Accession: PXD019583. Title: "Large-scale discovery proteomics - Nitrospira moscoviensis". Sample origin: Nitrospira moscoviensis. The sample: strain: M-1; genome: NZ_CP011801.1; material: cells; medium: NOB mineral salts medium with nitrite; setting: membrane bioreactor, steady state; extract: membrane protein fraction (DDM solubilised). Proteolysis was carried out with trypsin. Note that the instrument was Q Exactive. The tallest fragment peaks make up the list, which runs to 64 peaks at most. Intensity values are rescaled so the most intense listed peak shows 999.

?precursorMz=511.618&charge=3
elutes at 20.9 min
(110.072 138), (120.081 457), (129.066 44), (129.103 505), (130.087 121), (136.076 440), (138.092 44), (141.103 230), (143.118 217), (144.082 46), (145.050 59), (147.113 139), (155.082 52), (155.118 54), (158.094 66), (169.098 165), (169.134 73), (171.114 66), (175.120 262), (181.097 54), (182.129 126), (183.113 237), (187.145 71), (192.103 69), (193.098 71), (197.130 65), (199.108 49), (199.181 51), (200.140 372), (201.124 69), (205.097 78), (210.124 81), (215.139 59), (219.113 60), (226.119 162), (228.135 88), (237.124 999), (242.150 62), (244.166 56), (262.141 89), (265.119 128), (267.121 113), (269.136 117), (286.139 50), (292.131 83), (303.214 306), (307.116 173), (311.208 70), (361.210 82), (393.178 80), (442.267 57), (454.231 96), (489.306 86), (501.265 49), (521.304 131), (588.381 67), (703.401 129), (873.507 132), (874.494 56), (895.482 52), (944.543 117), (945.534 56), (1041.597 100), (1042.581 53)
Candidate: TYQVPAGIDVKVDK 0.99
Calculated mass: 1531.8246 Da
Matched intensity: 43%
Cleavages seen: 10 of 13
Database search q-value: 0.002
Observed mass: 1531.832 Da
Order not shown by the fragments: T1-Y2, G7-I8, D9-V10
Interpreted peaks:
ion	m/z
y1-H2O	129.103
y1-NH3	130.087
imm. Y	136.076
y1	147.113
internal PAG	226.119
a2	237.124
internal AGI	242.150
y2	262.141
b2	265.119
internal GID	286.139
y3	361.210
b3	393.178
internal DVKV	442.267
internal PAGID	454.231
y4	489.306
y10^2	521.304
y6	703.401
y8	873.507
y9	944.543
y10	1041.597